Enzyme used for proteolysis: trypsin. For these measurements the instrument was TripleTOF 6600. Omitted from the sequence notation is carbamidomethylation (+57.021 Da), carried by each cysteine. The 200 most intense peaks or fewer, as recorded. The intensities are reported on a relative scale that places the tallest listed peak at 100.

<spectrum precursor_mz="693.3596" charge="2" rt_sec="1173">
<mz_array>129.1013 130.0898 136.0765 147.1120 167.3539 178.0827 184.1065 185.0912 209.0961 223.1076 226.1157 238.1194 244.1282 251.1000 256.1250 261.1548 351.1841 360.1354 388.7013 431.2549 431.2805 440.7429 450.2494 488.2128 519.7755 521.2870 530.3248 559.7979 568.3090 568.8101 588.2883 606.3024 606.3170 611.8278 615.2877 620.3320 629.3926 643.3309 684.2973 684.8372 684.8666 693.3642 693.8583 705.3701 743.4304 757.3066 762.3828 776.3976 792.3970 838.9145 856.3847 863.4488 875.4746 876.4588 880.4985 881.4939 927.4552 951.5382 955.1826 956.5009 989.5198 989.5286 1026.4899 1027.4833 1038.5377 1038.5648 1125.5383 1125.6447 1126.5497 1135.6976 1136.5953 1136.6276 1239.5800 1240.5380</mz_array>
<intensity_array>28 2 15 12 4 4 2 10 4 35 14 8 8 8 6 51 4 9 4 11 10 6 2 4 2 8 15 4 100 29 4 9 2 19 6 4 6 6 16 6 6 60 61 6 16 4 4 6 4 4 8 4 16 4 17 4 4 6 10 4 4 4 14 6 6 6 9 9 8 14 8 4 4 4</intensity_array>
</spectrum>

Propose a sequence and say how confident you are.
YSPSAHNVVAVNK
Estimated confidence: secure, 99%

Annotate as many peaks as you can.
147.11 [y1] | 261.15 [y2] | 431.25 [y4] | 530.32 [y5] | 629.39 [y6] | 743.43 [y7] | 880.50 [y8] | 440.74 [y8(2+)] | 951.54 [y9] | 1038.56 [y10] | 519.78 [y10(2+)] | 568.31 [y11(2+)] | 611.83 [y12(2+)] | 251.10 [b2] | 757.31 [b7] | 856.38 [b8] | 1026.49 [b10] | 1125.54 [b11] | 1239.58 [b12] | 129.10 [y1-18] | 130.09 [y1-17] | 244.13 [y2-17] | 863.45 [y8-17] | 559.80 [y11-17(2+)] | 488.21 [b5-18] | 223.11 [a2] | 684.84 [p-17(2+)] | 693.36 [p(2+)] | 185.09 [internal-SP] | 238.12 [internal-PSA-18] | 256.13 [internal-PSA] | 606.30 [internal-PSAHNV] | 136.08 [imm. Y] | 568.81 [y11(2+) M+1] | 693.86 [p(2+) M+1] | 881.49 [y8 M+1] | 1027.48 [b10 M+1] | 1126.55 [b11 M+1]

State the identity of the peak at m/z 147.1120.
The m/z 147.1120 peak is y1, meaning the last residue (K), charge 1+.

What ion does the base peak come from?
m/z 568.3090 represents y11(2+), namely the last 11 residues (PSAHNVVAVNK), charge 2+.

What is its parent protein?
Phytocyanin domain-containing protein (VitviT2T_018583, A0ABY9CYG8), residues 61 to 73 (shared; other genes: 1).